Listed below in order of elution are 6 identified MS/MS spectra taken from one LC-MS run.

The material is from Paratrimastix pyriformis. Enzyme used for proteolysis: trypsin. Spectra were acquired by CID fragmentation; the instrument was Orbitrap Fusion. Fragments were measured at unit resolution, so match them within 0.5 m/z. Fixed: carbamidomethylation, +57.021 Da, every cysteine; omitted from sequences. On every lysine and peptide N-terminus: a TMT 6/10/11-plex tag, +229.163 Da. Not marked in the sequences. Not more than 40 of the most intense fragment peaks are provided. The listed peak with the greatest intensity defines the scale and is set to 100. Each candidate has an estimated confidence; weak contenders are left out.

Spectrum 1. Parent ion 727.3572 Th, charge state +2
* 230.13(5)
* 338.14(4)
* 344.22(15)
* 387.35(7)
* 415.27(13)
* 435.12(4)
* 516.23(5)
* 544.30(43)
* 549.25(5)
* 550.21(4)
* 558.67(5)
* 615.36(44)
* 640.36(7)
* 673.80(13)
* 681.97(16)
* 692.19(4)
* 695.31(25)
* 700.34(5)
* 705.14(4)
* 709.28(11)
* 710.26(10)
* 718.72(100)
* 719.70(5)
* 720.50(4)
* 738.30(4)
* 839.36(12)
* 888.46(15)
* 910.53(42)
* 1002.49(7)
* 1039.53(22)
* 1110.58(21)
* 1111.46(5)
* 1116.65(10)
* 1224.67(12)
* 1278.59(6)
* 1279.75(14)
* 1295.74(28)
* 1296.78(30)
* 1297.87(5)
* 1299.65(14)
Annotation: 338.14 y2; 344.22 b1; 387.35 a2; 415.27 b2; 435.12 y3-17; 516.23 a3; 544.30 b3; 549.25 y4-17; 615.36 b4; 709.28 y5-17; 718.72 parent-18^2+; 839.36 y6; 888.46 b6; 910.53 y7; 1002.49 b7; 1039.53 y8; 1110.58 y9; 1111.46 y9 isotope; 1116.65 b8; 1279.75 b9
Top hit: NAEALCNNYR
Confidence: 0.99

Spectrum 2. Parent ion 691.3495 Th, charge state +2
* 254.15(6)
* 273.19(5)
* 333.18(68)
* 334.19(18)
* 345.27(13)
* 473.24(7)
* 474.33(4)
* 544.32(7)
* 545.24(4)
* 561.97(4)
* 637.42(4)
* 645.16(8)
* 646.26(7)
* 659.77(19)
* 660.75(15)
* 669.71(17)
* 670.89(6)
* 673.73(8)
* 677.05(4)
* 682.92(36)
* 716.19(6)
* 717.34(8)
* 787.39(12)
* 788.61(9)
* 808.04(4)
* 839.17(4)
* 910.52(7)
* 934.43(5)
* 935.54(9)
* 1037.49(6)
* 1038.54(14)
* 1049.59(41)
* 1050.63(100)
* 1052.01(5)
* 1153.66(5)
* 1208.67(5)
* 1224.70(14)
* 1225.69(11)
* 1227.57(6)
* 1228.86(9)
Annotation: 333.18 y3; 345.27 b1; 473.24 b2; 544.32 b3; 645.16 b4; 787.39 b6; 934.43 b7; 1037.49 y10; 1049.59 b8
Top hit: DQATAAFDGTR
Confidence: 0.99

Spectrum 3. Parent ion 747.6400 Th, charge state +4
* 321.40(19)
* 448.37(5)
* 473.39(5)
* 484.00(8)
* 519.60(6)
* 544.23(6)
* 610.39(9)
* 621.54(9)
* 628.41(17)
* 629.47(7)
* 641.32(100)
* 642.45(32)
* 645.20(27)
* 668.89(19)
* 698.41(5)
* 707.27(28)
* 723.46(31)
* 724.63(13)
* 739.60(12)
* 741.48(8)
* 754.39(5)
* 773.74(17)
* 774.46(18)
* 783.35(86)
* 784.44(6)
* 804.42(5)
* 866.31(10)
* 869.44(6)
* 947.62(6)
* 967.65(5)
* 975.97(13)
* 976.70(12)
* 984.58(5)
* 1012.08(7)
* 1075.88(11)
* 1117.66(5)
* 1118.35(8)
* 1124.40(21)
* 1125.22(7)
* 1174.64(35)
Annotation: 321.40 y6^2+; 473.39 y4; 544.23 y5; 610.39 b4-18; 621.54 b16^3+; 628.41 b4; 629.47 b4 isotope; 641.32 y6; 642.45 y6 isotope; 645.20 b17^3+ or y18-18^3+; 668.89 b18^3+ or y19-18^3+; 707.27 b19^3+; 723.46 b5-18; 724.63 b5-18 isotope; 741.48 b5; 754.39 y7; 783.35 b21^3+; 866.31 b15^2+ or y16^2+; 869.44 y8; 947.62 y17^2+; 975.97 y18^2+; 984.58 y9; 1075.88 y21^2+; 1117.66 b20^2+; 1124.40 y22^2+
Top hit: LIATLPGAAGYQAHHMAADDIPASNPR
Confidence: 0.99

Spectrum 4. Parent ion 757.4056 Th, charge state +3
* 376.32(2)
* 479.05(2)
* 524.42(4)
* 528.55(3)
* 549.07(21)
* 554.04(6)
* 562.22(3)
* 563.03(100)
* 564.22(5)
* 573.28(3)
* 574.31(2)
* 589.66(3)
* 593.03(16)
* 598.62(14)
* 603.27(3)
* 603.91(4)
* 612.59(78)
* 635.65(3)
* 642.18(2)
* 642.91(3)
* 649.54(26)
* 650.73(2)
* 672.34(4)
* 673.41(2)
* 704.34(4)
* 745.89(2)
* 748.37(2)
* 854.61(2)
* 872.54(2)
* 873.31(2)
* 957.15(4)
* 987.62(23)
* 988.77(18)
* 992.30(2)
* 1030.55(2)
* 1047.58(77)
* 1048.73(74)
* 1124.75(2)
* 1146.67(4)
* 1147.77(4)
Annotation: 524.42 y9^2+; 563.03 b8^2+; 573.28 b3; 612.59 b9^2+; 672.34 b4; 673.41 b4 isotope; 704.34 b11^2+; 854.61 b6-18; 872.54 b6; 987.62 b7; 988.77 b7 isotope; 1030.55 y9-17; 1047.58 y9; 1146.67 y10; 1147.77 y10 isotope
Top hit: IMVVSIDHVPSNMMAQIR
Confidence: 0.99

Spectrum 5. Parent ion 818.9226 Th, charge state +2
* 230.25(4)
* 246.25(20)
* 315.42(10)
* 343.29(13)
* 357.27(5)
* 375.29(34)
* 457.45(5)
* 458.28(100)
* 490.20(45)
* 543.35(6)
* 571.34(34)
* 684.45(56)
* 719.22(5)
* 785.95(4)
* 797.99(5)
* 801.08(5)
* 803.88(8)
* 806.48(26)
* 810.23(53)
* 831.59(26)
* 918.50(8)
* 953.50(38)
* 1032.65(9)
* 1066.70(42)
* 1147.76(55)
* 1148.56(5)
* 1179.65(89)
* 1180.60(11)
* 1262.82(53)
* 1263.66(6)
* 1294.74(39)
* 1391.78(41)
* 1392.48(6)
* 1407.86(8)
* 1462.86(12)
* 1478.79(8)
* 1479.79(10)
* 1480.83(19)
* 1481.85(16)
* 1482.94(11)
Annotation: 246.25 y2; 315.42 a1; 343.29 b1; 357.27 y3-18; 375.29 y3; 458.28 b2; 490.20 y4; 543.35 a3; 571.34 b3; 684.45 b4; 719.22 y6; 806.48 y7; 810.23 parent-18^2+; 831.59 b5; 918.50 b6; 953.50 y8; 1032.65 b7; 1066.70 y9; 1147.76 b8; 1148.56 b8 isotope; 1179.65 y10; 1180.60 y10 isotope; 1262.82 b9; 1263.66 b9 isotope; 1294.74 y11; 1391.78 b10; 1462.86 b11
Top hit: IDILFSNDDEAR
Confidence: 0.99

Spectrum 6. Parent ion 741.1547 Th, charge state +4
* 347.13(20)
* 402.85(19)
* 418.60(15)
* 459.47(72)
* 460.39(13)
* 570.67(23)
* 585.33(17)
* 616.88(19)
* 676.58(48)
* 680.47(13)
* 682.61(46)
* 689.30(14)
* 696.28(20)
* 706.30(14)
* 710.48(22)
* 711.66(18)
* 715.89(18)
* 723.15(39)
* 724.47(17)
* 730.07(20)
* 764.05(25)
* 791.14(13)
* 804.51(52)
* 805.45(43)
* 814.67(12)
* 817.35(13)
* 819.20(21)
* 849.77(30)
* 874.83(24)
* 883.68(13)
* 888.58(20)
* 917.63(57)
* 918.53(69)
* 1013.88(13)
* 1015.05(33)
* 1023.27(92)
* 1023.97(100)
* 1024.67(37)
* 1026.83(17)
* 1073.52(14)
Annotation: 347.13 y3; 723.15 b12^2+; 804.51 b6; 817.35 y8; 874.83 y17^2+; 888.58 y9; 917.63 b7; 1023.27 y20^2+; 1073.52 b19^2+
Top hit: VLAAYGIPTVETVVCATVAEAQAAATR
Confidence: 0.90